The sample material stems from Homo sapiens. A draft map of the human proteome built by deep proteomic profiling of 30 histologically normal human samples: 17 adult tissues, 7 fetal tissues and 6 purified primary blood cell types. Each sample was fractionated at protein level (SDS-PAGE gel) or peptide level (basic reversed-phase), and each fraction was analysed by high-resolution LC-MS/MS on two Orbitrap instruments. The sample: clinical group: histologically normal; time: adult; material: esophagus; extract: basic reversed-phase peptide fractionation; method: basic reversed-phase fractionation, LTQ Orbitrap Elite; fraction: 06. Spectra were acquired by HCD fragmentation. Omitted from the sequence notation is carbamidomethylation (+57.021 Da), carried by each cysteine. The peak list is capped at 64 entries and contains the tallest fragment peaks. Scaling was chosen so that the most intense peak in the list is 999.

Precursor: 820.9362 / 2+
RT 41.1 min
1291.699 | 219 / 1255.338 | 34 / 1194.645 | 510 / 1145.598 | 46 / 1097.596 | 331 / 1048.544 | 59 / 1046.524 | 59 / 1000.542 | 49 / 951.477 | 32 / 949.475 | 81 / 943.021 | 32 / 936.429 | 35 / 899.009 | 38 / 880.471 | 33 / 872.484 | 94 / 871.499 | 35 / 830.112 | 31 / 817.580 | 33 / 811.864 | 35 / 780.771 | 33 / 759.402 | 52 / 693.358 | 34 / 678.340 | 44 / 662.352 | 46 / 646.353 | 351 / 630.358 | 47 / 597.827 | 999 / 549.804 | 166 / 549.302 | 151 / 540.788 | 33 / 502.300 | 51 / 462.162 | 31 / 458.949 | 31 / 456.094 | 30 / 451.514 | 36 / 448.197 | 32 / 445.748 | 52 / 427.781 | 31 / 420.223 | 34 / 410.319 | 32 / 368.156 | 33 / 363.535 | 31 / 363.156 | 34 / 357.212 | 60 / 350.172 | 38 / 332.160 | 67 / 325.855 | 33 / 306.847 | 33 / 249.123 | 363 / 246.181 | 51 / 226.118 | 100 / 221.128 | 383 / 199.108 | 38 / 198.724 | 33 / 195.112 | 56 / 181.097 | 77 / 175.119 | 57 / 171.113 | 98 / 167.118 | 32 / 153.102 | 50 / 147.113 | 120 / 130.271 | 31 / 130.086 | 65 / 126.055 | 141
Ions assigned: y1 +K 147.113; y2 +V 246.181; y4 +QQ 502.300; y5 +Q 630.358; y6 +Q(deam) 759.402; y7 +L 872.484; y8 +Q 1000.542; y9 +P 1097.596; y9++ 549.302; y10 +P 1194.645; y10++ 597.827; y11 +P 1291.699; y11++ 646.353; b2 +TF 249.123; b3 +T 350.172; y1-NH3 130.086; y3-NH3 357.212; y9-NH3++ 540.788; b3-H2O 332.160; a2 221.128; int PP-CO 167.118; int TP-CO 171.113; int TP-H2O 181.097; int PP 195.112; int TP 199.108; int PQ 226.118; int PPPQ 420.223; int PPPQLQ(deam) 662.352; int PPQLQ(deam)Q 693.358; y9++ isotope 549.804
Proposed peptide: TFTPPPQLQ(deam)QQQVK
Reliability: highly likely
Modified residues: deamidation on Q9
Chemical formula: C74H117N19O23
Calculated monoisotopic mass: 1639.8570 Da
Matched intensity: 77%
Bonds covered: 11 of 13
Taxon: Homo sapiens